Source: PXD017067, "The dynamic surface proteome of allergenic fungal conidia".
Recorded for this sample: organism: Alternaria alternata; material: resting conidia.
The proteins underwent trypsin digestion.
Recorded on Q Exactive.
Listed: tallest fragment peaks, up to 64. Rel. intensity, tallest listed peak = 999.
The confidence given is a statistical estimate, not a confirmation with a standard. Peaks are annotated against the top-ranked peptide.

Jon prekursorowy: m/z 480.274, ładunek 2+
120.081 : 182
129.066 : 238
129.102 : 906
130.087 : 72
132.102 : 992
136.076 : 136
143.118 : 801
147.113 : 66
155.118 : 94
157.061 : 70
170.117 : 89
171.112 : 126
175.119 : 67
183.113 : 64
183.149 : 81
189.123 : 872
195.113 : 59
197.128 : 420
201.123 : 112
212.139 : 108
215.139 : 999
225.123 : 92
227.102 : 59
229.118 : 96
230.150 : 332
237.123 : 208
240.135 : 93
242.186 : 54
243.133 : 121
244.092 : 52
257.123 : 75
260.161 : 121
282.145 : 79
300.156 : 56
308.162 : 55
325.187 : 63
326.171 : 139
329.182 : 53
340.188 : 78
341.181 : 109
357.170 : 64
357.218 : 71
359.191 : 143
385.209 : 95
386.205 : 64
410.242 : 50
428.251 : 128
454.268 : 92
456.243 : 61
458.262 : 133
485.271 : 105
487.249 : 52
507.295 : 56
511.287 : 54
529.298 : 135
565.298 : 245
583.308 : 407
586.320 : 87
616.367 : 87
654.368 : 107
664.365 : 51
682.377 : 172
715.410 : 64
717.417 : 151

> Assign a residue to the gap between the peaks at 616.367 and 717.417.
The observed gap, 101.050, agrees with the residue mass of threonine (T), 101.048.

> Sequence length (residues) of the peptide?
The peptide is 9 residues long.

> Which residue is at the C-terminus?
Leucine or isoleucine [L/I].

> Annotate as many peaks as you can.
{"132.102": "y1 +L", "189.123": "y2 +G", "260.161": "y3 +A", "616.367": "y6 +KEV", "717.417": "y7 +T", "243.133": "b2 +EI", "171.112": "y2-H2O", "225.123": "b2-H2O", "326.171": "b3-H2O", "454.268": "b4-H2O", "583.308": "b5-H2O", "682.377": "b6-H2O", "215.139": "a2", "282.145": "internal EVA-H2O", "300.156": "internal EVA", "341.181": "internal TKE-H2O", "359.191": "internal TKE", "428.251": "internal KEVA", "458.262": "internal TKEV"}

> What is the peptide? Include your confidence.
EITKEVAGL (99%)

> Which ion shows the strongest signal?
For m/z 215.139, the assignment is a2: the first 2 residues (EI), charge 1+, minus CO.

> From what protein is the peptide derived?
60S ribosomal protein L36 (AA0117_g7793, A0A177DP75, Alternaria alternata), residues 46 to 54.

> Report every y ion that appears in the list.
y1, y2, y3, y6 and y7.

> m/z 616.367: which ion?
m/z 616.367, ion y6, the last 6 residues (KEVAGL), charge 1+.